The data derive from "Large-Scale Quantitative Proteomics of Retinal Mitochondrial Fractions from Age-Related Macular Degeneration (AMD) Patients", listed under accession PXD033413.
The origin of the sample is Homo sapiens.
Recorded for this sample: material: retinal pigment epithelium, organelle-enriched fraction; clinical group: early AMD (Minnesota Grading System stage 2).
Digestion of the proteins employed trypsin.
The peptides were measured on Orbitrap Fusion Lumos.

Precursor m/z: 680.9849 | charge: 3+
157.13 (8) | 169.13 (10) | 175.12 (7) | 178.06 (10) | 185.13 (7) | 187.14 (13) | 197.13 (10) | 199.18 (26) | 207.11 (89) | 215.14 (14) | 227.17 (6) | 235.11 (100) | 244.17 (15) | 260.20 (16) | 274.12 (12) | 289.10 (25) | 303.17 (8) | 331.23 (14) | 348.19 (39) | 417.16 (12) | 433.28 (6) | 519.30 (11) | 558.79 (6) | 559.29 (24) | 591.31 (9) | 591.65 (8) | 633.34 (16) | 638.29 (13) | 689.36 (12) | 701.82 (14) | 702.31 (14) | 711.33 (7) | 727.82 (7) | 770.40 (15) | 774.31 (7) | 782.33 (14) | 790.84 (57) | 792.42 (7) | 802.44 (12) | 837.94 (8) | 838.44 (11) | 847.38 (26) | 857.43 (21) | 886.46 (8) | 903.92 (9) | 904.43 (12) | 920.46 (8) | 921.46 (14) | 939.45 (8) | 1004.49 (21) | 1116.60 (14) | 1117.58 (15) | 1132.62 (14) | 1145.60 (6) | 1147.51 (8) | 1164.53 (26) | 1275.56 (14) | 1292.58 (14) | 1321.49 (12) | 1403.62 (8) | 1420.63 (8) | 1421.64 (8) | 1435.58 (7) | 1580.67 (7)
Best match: YALIC[Carbamidomethyl]QQC[Carbamidomethyl]FSHNGMALK
Reliability: 99%
Theoretical neutral mass: 2039.9380 Da | Share of listed intensity explained: 67% | Source protein: Endoplasmic reticulum junction formation protein lunapark (LNPK, Q9C0E8) | Location: 272-288 | Precursor neutral mass: 2039.933 Da | Order not fixed by the main ion series: C5-Q6, G13-M14, L16-K17
Fragment assignments: 260.20 is y2; 331.23 is y3; 519.30 is y5; 633.34 is y6; 770.40 is y7; 857.43 is y8; 1004.49 is y9; 1164.53 is y10; 1292.58 is y11; 1580.67 is y13; 790.84 is y13^2+; 847.38 is y14^2+; 903.92 is y15^2+; 939.45 is y16^2+; 235.11 is b2; 348.19 is b3; 1275.56 is y11-17; 638.29 is y11-17^2+; 1403.62 is y12-17; 701.82 is y12-18^2+; 702.31 is y12-17^2+; 782.33 is y13-17^2+; 207.11 is a2; 157.13 is internal AL-28; 185.13 is internal AL; 199.18 is internal LI-28; 227.17 is internal LI; 274.12 is internal IC[Carbamidomethyl]; 289.10 is internal C[Carbamidomethyl]Q; 417.16 is internal C[Carbamidomethyl]QQ; 904.43 is y15^2+ M+1